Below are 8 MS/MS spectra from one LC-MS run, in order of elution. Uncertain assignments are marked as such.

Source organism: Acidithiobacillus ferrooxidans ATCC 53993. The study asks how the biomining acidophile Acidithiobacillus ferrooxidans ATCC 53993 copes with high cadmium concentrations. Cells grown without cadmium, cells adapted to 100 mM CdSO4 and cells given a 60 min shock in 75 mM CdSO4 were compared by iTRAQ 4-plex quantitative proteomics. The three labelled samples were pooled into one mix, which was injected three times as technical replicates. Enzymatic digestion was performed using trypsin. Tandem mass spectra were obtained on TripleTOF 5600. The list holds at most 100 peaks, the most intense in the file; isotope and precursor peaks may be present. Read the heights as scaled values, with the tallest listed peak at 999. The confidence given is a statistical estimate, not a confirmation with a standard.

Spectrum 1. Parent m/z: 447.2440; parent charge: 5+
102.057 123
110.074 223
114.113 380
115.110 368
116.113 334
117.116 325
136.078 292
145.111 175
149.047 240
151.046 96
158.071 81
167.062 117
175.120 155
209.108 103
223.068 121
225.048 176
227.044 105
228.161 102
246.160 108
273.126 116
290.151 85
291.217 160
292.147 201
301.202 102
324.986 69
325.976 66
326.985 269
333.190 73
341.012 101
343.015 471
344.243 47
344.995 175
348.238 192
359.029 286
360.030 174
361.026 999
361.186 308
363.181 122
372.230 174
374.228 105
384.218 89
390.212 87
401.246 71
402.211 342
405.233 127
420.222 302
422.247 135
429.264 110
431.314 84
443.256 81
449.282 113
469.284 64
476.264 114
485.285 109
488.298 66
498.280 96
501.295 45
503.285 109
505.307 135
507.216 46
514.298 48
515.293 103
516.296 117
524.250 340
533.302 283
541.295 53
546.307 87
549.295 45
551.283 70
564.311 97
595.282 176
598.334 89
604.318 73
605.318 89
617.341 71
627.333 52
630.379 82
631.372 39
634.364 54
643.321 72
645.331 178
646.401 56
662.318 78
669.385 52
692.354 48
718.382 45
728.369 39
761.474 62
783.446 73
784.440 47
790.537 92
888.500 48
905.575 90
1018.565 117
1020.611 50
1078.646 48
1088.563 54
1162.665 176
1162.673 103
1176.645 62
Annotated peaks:
175.120 → y1
246.160 → y2
790.537 → y4
905.575 → y5
1020.611 → y6
1162.673 → y8
292.147 → b1
405.233 → b2
662.318 → b4
598.334 → b4-64
110.074 → imm(H)
145.111 → tag ion
114.113 → reporter
115.110 → reporter
116.113 → reporter
117.116 → reporter
ID: (itraq4)-M(ox)IQEAEAHAADDK(itraq4)K(itraq4)AR
ID confidence: strong, 90%
Modified residues: an iTRAQ 4-plex tag on the N-terminus, oxidation on M1, an iTRAQ 4-plex tag on K13 and an iTRAQ 4-plex tag on K14; Elemental formula: C85[13C]9H158N27[15N]3O30S; Calculated monoisotopic mass: 2231.1694 Da; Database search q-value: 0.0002; Precursor neutral mass: 2231.184 Da; Residues the ladder does not order: Q3-E4, A5-H8

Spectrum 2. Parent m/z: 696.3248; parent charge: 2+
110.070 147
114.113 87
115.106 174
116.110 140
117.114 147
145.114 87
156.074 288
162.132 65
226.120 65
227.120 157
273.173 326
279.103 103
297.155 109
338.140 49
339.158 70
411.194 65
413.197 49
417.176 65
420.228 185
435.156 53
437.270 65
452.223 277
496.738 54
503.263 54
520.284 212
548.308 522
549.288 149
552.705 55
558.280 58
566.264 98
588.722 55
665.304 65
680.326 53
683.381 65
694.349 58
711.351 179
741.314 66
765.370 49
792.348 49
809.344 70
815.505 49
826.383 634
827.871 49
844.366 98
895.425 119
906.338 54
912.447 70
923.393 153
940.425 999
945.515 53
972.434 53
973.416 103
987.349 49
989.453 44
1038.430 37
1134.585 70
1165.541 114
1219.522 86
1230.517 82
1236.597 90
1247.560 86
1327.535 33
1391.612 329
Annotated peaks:
156.074 → y1
452.223 → y4
566.264 → y5
844.366 → y7
972.434 → y8
273.173 → b1
420.228 → b2
711.351 → b4
826.383 → b5
940.425 → b6
1165.541 → b8
1236.597 → b9
338.140 → y3-17
809.344 → b5-17
923.393 → b6-17
226.120 → internal PQ
297.155 → internal PQA
411.194 → internal NPQA
110.070 → imm(H)
114.113 → reporter
115.106 → reporter
116.110 → reporter
117.114 → reporter
ID: (itraq4)-QFQYDNPQAH
ID confidence: very strong, 99%
Modified residues: an iTRAQ 4-plex tag on the N-terminus; Elemental formula: C59[13C]3H86N17[15N]O19; Calculated monoisotopic mass: 1390.6388 Da; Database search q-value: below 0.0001; Precursor neutral mass: 1390.635 Da; Residues the ladder does not order: P7-Q8

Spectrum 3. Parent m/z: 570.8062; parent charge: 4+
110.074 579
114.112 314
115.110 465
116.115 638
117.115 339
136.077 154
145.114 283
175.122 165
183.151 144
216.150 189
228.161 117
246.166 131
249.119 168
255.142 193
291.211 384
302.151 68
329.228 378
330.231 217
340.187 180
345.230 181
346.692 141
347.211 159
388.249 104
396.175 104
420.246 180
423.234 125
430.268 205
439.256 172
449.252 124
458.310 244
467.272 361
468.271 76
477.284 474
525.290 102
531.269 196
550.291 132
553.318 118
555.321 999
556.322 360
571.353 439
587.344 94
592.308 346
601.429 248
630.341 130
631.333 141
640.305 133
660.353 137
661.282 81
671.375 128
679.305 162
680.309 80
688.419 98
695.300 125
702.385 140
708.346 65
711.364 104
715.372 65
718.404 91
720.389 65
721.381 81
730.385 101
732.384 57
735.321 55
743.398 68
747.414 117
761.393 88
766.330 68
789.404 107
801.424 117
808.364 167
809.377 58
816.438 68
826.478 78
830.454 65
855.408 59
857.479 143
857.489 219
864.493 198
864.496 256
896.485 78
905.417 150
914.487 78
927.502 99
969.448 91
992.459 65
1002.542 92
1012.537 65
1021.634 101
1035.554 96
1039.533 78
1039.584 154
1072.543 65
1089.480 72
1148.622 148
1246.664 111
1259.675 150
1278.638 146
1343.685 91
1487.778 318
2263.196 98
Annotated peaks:
291.211 → y1
420.246 → y2
477.284 → y3
592.308 → y4
864.496 → y5
1148.622 → y7
1487.778 → y10
216.150 → b1
329.228 → b2
555.321 → b4
346.692 → b5^2
1259.675 → y8-18
630.341 → y8-18^2
631.333 → b10-18^2
340.187 → internal LPE
525.290 → internal HK(itraq4)D
110.074 → imm(H)
114.112 → reporter
115.110 → reporter
116.115 → reporter
117.115 → reporter
556.322 → b4 M+1
ID: (itraq4)-ALPEHTPIEFHK(itraq4)DGEK(itraq4)
ID confidence: very strong, 99%
Modified residues: an iTRAQ 4-plex tag on the N-terminus, an iTRAQ 4-plex tag on K12 and an iTRAQ 4-plex tag on K16; Elemental formula: C95[13C]9H162N25[15N]3O29; Calculated monoisotopic mass: 2279.2276 Da; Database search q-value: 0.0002; Precursor neutral mass: 2279.196 Da; Residues the ladder does not order: P3-E4, P7-E9, F10-H11

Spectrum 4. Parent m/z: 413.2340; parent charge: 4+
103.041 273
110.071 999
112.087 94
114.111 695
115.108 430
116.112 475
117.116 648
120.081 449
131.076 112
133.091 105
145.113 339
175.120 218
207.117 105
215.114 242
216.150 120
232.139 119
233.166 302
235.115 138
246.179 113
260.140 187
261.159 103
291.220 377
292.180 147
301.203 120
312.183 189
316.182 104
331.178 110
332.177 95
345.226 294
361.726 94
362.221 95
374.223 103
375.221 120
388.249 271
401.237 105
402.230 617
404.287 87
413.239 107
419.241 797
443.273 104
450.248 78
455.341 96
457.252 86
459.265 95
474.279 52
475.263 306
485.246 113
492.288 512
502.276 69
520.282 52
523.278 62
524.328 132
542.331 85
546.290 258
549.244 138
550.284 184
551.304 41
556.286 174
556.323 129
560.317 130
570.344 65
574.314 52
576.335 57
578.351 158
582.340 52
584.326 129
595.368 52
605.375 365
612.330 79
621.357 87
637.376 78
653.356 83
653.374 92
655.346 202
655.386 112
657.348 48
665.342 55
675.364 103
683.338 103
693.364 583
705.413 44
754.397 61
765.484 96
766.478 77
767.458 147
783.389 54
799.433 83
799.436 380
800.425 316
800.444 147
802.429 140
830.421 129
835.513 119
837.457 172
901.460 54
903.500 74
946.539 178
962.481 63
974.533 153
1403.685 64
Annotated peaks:
175.120 → y1
232.139 → y2
345.226 → y3
492.288 → y4
605.375 → y5
292.180 → b1
450.248 → b3
361.726 → b4^2
837.457 → b5
419.241 → b5^2
974.533 → b6
523.278 → b7^2
653.356 → b9^2
215.114 → y2-17
475.263 → y4-17
705.413 → b4-17
946.539 → a6
413.239 → precursor^4
110.071 → imm(H)
112.087 → imm(R-17)
120.081 → imm(F)
114.111 → reporter
115.108 → reporter
116.112 → reporter
117.116 → reporter
ID: (itraq4)-FASK(itraq4)DHALFLGR
ID confidence: very strong, 99%
Modified residues: an iTRAQ 4-plex tag on the N-terminus and an iTRAQ 4-plex tag on K4; Elemental formula: C71[13C]6H120N20[15N]2O18; Calculated monoisotopic mass: 1648.9293 Da; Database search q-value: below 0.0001; Precursor neutral mass: 1648.907 Da; Residues the ladder does not order: A2-S3

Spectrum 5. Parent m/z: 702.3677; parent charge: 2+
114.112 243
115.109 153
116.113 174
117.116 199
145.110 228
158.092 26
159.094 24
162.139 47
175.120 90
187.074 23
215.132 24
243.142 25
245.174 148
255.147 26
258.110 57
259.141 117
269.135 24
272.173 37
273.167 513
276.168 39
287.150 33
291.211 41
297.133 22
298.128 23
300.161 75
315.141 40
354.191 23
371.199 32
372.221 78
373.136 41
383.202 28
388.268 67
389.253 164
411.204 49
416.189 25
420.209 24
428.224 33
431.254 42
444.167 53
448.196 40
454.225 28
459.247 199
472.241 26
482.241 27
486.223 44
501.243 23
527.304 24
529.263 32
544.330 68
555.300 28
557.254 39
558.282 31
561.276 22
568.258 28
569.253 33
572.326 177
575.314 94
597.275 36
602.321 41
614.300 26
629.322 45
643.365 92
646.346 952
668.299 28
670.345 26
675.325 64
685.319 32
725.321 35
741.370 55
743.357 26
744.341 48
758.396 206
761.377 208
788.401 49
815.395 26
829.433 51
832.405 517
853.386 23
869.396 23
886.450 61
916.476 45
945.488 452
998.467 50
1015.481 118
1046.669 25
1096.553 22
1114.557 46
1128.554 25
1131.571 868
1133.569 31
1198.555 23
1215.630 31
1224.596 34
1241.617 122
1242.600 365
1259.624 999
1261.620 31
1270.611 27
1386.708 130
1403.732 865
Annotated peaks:
175.120 → y1
276.168 → y2
389.253 → y3
575.314 → y5
646.346 → y6
761.377 → y7
832.405 → y8
945.488 → y9
1131.571 → y10
273.167 → b1
459.247 → b2
572.326 → b3
643.365 → b4
758.396 → b5
829.433 → b6
886.450 → b7
1015.481 → b8
1128.554 → b9
158.092 → y1-17
259.141 → y2-17
372.221 → y3-17
558.282 → y5-17
629.322 → y6-17
743.357 → y7-18
744.341 → y7-17
815.395 → y8-17
1114.557 → y10-17
555.300 → b3-17
741.370 → b5-17
998.467 → b8-17
245.174 → a1
431.254 → a2
544.330 → a3
1403.732 → precursor
258.110 → internal ADA
373.136 → internal DAGE
145.110 → tag ion
114.112 → reporter
115.109 → reporter
116.113 → reporter
117.116 → reporter
ID: (itraq4)-QWLADAGELTR
ID confidence: very strong, 99%
Modified residues: an iTRAQ 4-plex tag on the N-terminus; Elemental formula: C59[13C]3H98N17[15N]O19; Calculated monoisotopic mass: 1402.7327 Da; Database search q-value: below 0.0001; Precursor neutral mass: 1402.721 Da; Residues the ladder does not order: none

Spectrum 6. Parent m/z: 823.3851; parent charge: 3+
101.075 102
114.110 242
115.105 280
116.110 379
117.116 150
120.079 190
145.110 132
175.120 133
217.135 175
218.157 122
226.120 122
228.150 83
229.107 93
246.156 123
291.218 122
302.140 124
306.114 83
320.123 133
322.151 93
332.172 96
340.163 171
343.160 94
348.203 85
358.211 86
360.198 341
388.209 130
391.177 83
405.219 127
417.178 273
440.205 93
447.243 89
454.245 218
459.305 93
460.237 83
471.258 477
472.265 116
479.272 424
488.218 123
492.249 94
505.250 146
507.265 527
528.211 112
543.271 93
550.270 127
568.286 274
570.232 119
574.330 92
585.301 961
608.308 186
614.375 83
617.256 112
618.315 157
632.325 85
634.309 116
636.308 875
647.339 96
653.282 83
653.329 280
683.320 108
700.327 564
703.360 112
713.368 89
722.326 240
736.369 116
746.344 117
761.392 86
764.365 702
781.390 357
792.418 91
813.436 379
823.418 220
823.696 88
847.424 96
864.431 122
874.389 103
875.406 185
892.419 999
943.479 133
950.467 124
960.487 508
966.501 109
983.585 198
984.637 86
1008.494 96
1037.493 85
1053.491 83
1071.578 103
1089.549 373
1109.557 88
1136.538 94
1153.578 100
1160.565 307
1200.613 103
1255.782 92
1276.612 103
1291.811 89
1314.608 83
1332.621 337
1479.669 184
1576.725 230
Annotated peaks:
175.120 → y1
471.258 → y4
585.301 → y5
700.327 → y6
813.436 → y7
960.487 → y8
1089.549 → y9
1160.565 → y10
1332.621 → y12
1479.669 → y13
1576.725 → y14
246.156 → b1
360.198 → b2
507.265 → b3
636.308 → b4
764.365 → b5
892.419 → b6
1136.538 → b8
454.245 → y4-17
568.286 → y5-17
683.320 → y6-17
943.479 → y8-17
1314.608 → y12-18
746.344 → b5-18
875.406 → b6-17
218.157 → a1
479.272 → a3
608.308 → a4
736.369 → a5
864.431 → a6
320.123 → internal FGD
343.160 → internal LDN
417.178 → internal PFGD
617.256 → internal PFGDAE
120.079 → imm(F)
145.110 → tag ion
114.110 → reporter
115.105 → reporter
116.110 → reporter
117.116 → reporter
472.265 → y4 M+1
ID: (itraq4)-TNFEQQPFGDAEFLDNPQAR
ID confidence: very strong, 99%
Modified residues: an iTRAQ 4-plex tag on the N-terminus; Elemental formula: C106[13C]3H158N29[15N]O36; Calculated monoisotopic mass: 2467.1526 Da; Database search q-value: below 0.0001; Precursor neutral mass: 2467.133 Da; Residues the ladder does not order: G9-D10, P17-A19

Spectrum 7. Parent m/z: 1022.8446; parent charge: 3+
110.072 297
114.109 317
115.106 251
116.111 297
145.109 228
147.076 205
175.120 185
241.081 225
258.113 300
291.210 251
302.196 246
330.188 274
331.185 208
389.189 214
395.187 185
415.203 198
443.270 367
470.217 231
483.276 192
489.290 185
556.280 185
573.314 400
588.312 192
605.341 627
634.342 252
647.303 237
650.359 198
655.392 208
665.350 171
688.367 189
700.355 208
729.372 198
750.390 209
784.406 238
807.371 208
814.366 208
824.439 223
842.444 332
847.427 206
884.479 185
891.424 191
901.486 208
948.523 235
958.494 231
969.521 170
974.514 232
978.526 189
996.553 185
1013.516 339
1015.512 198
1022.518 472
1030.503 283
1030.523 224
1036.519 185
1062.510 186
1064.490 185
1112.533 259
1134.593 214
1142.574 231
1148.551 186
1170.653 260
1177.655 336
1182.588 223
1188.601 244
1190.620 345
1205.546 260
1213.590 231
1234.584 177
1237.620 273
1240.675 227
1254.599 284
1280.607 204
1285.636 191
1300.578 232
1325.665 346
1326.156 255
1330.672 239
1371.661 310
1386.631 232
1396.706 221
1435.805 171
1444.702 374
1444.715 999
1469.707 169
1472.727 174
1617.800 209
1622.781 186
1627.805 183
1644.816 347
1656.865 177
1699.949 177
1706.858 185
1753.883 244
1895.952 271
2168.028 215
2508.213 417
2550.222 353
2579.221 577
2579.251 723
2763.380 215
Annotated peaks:
147.076 → y1
1170.653 → y10
330.188 → b2
443.270 → b3
688.367 → b5
1030.523 → b8
665.350 → b10^2
1444.715 → b11
1644.816 → b13
891.424 → b14^2
2168.028 → b17
1148.551 → b18^2
2508.213 → b20
1254.599 → b20^2
2579.251 → b21
258.113 → y2-18
634.342 → y11-18^2
1013.516 → b8-17
1330.672 → b22-18^2
302.196 → a2
110.072 → imm(H)
145.109 → tag ion
114.109 → reporter
115.106 → reporter
116.111 → reporter
ID: (itraq4)-GQIMNARDWLDAEHDDRQIVAVLEQ
ID confidence: very strong, 99%
Modified residues: an iTRAQ 4-plex tag on the N-terminus; Elemental formula: C128[13C]3H208N39[15N]O43S; Calculated monoisotopic mass: 3065.5111 Da; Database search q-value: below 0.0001; Precursor neutral mass: 3065.512 Da; Residues the ladder does not order: G1-Q2, M4-N5, A6-D8, W9-L10, A12-E13, D16-R17, I19-V20, V22-E24

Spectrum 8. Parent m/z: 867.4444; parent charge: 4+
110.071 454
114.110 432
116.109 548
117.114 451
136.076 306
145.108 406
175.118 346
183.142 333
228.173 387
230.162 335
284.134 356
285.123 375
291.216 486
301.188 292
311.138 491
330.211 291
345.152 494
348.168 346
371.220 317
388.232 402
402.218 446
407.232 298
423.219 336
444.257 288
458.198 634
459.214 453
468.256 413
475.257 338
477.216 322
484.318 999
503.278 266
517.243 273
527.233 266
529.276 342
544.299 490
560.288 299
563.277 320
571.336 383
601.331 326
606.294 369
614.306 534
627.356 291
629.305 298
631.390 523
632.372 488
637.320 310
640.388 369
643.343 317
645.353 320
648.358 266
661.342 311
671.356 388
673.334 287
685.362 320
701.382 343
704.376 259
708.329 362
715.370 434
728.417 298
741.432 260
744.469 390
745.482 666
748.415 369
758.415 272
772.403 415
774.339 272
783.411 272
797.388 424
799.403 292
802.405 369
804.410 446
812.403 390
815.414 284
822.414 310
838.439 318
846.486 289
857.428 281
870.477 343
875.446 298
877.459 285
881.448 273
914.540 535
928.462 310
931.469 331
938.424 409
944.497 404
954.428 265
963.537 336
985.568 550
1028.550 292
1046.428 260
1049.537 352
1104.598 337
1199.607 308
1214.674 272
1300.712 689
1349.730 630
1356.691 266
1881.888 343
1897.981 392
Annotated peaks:
175.118 → y1
484.318 → y4
631.390 → y5
744.469 → y6
914.540 → y8-64
311.138 → b3-18
145.108 → tag ion
114.110 → reporter
116.109 → reporter
117.114 → reporter
ID: (ac)-ATNEIQESALNNMGVDK(itraq4)TPFAASM(ox)LFPLVR
ID confidence: very weak, 35%
Could also be: (ac)-ATNEIQESALNNM(ox)GVDK(itraq4)TPFAASMLFPLVR [very weak, 25%]
The site of the modification is ambiguous.
Precursor neutral mass: 3465.748 Da